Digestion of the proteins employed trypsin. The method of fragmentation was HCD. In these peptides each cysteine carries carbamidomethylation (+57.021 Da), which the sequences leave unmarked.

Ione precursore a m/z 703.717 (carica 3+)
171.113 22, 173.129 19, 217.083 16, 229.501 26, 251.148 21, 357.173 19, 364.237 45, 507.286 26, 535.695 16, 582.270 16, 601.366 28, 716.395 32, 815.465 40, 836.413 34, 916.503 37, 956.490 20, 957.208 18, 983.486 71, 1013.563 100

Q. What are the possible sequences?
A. IHLLEDDFLPTVDLIAER
Match confidence: 0.99

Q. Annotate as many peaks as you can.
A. y5 601.366, y6 716.395, y7 815.465, y8 916.503, y9 1013.563, y9 2+ 507.286, b2 251.148, b3 364.237, b7 836.413, b8 983.486

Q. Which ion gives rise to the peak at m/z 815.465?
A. The ion y7 accounts for m/z 815.465: the last 7 residues (VDLIAER), charge 1+.

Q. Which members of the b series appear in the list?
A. b2, b3, b7 and b8.

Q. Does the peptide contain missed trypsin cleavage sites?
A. Missed sites: 0.